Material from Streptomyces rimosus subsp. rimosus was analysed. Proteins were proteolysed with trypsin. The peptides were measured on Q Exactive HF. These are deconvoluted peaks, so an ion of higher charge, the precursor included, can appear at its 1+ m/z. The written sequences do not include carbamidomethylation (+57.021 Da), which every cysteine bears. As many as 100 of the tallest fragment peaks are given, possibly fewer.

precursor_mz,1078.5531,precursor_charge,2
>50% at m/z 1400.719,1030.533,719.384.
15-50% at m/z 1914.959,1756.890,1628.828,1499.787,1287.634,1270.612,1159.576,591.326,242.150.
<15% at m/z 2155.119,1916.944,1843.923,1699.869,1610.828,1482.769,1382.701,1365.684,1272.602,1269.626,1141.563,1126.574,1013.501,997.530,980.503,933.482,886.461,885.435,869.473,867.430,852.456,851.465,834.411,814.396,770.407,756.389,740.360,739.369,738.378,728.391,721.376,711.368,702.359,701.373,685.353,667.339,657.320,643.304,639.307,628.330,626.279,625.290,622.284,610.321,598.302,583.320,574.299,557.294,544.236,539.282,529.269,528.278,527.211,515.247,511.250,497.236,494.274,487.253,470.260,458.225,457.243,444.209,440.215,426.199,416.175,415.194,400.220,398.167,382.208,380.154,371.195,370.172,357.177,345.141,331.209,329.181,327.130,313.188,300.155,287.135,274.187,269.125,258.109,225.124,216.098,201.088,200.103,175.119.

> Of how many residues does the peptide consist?
Its length is 20 residues.

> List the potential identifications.
IQASGAEVLQEPVDQPYGVR, 99%

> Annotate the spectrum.
175.12 y1; 200.10 internal-QA; 201.09 internal-AE; 216.10 internal-ASG; 225.12 b2-NH3; 242.15 b2; 258.11 internal-QE; 269.13 internal-QAS-H2O; 274.19 y2; 287.14 internal-QAS; 300.16 internal-AEV; 313.19 b3; 331.21 y3; 345.14 internal-SGAE; 357.18 internal-GAEV; 371.20 internal-LQE; 382.21 b4-H2O; 400.22 b4; 440.22 b5-NH3; 457.24 b5; 470.26 internal-EVLQ; 494.27 y4; 511.25 b6-NH3; 528.28 b6; 574.30 y5-NH3; 591.33 y5; 639.31 b7-H2O; 657.32 b7; 702.36 y6-NH3; 719.38 y6; 728.39 a8; 738.38 b8-H2O; 739.37 b8-NH3; 756.39 b8; 834.41 y7; 851.47 b9-H2O; 869.47 b9; 933.48 y8; 980.50 b10-NH3; 997.53 b10; 1013.50 y9-NH3; 1030.53 y9; 1126.57 b11; 1141.56 y10-H2O; 1159.58 y10; 1269.63 y11-H2O; 1270.61 y11-NH3; 1287.63 y11; 1382.70 y12-H2O; 1400.72 y12; 1482.77 y13-NH3; 1499.79 y13; 1610.83 y14-H2O; 1628.83 y14; 1699.87 y15; 1756.89 y16; 1843.92 y17; 1914.96 y18

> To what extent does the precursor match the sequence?
That is an error of +0.3 ppm, since the calculated m/z is 1078.5527.

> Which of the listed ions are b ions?
b2, b3, b4, b5, b6, b7, b8, b9, b10 and b11.